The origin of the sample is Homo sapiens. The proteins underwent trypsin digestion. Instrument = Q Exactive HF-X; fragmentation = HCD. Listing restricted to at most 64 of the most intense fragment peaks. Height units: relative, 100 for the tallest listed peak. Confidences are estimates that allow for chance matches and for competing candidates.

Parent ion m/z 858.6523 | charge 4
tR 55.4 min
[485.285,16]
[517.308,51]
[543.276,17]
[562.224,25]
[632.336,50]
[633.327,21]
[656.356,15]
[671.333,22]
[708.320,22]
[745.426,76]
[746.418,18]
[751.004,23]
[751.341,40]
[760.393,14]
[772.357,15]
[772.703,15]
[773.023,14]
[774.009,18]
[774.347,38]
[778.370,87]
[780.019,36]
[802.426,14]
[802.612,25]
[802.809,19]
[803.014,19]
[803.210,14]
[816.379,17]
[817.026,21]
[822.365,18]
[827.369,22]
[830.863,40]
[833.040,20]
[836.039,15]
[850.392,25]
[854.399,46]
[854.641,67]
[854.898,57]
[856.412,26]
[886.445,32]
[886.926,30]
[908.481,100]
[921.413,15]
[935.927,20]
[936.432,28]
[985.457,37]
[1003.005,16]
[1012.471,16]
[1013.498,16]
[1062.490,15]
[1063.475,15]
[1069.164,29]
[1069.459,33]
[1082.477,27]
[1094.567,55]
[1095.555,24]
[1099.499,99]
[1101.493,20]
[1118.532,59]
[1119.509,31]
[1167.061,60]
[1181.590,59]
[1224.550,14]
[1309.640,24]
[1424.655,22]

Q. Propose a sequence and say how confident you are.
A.
1. KVGEEQGQENPPDHDPIHDQSWYLDQTLR 0.99

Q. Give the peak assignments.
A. {"y4": 517.308, "b5": 543.276, "int. PPDHD": 562.224, "y5": 632.336, "b6": 671.333, "b19^3+": 708.320, "y6": 745.426, "b20^3+": 751.004, "b20^3+ 13C": 751.341, "y12-H2O^2+": 772.357, "y19^3+": 778.370, "b21^3+": 780.019, "y20^3+": 816.379, "b15-NH3^2+": 822.365, "b15^2+": 830.863, "precursor-NH3^4+": 854.399, "b8": 856.412, "y14^2+": 886.445, "y7": 908.481, "b17^2+": 935.927, "b17^2+ 13C": 936.432, "b9": 985.457, "y16^2+": 1012.471, "b10-NH3": 1082.477, "y8": 1094.567, "b10": 1099.499, "y18^2+": 1118.532, "y19^2+": 1167.061, "y9": 1181.590, "y10": 1309.640, "y11": 1424.655}

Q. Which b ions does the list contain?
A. b5, b6, b8, b9, b10, b15, b17, b19, b20 and b21.